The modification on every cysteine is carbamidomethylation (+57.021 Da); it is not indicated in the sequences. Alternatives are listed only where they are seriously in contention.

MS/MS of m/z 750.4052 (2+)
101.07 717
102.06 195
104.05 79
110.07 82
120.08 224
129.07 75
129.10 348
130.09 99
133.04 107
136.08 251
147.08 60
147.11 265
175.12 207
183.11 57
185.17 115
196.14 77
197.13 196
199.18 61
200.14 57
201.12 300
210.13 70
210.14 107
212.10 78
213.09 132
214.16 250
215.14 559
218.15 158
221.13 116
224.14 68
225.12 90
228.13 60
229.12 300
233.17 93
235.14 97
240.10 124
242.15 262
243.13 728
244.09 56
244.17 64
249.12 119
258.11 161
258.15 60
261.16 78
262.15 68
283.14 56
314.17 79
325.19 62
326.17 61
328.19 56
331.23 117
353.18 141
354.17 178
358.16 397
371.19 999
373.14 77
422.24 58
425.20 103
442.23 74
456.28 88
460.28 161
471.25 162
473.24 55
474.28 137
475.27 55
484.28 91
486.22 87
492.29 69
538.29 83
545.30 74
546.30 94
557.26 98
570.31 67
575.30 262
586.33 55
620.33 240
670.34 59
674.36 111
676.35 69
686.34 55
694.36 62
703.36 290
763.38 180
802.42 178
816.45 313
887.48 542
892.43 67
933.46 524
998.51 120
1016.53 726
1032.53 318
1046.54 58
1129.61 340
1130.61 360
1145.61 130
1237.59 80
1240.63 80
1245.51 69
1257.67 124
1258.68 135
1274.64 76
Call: LEQIEALQDEIAK
Confidence in the match: confident
Modified residues: none; Chemical formula: C65H110N16O24; Calculated monoisotopic mass: 1498.7879 Da; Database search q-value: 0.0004; Precursor neutral mass: 1498.796 Da; Order not fixed by the main ion series: L1-E2
Peak assignments:
ion	m/z
Imm-Q	101.07
Imm-E	102.06
y1-H2O	129.10
y1-NH3	130.09
y1	147.11
y2-H2O	200.14
y2-NH3	201.12
internal QI-CO	214.16
a2	215.14
y2	218.15
b2-H2O	225.12
internal EQ-H2O	240.10
internal QI	242.15
b2	243.13
internal QD	244.09
internal EQ	258.11
internal IEA	314.17
y3	331.23
b3-H2O	353.18
b3-NH3	354.17
internal DEI	358.16
b3	371.19
internal QDE	373.14
internal QIEA	442.23
a4	456.28
y4	460.28
b4	484.28
internal LQDE	486.22
y5	575.30
y11-H2O++	620.33
y6	703.36
y7	816.45
y8	887.48
y9-H2O	998.51
y9	1016.53
y10	1129.61
y10 isotope	1130.61
y11-NH3	1240.63
y11	1257.67
y11 isotope	1258.68

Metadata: Species of origin: Actinia fragacea. Experimental condition: extract: SDT buffer protein extract, trypsin digest. For digestion, trypsin was used. Instrument = Q Exactive HF; fragmentation = HCD.